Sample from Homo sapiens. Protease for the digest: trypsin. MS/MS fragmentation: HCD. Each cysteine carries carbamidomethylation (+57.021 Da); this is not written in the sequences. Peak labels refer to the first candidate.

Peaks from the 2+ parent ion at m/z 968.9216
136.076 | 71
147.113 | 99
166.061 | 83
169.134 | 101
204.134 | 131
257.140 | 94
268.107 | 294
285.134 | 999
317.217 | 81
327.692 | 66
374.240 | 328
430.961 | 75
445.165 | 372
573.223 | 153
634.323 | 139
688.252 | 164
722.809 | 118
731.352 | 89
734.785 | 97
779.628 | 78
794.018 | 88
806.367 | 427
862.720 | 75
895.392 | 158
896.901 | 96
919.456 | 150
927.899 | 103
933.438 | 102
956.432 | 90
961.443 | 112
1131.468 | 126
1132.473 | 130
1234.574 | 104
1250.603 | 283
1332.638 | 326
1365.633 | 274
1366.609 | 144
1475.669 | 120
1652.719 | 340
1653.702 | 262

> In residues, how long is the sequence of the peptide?
17 residues.

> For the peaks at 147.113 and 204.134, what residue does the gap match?
Difference 57.021, in line with glycine (G) (residue mass 57.021).

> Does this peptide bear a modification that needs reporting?
Yes, it bears deamidation on N5.

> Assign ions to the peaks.
| m/z | ion |
|---|---|
| 147.11 | y1 |
| 204.13 | y2 |
| 317.22 | y3 |
| 374.24 | y4 |
| 634.32 | y6 |
| 806.37 | y8 |
| 919.46 | y9 |
| 1652.72 | y15 |
| 895.39 | y16²⁺ |
| 285.13 | b2 |
| 445.17 | b3 |
| 573.22 | b4 |
| 688.25 | b5 |
| 1131.47 | b9 |
| 257.14 | a2 |
| 1132.47 | b9 iso1 |

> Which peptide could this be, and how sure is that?
FHCQN[+0.9840]GCILGDEMGLGK 99%

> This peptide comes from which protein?
Chromodomain-helicase-DNA-binding protein 1-like (CHD1L, Q86WJ1), residues 61 to 77.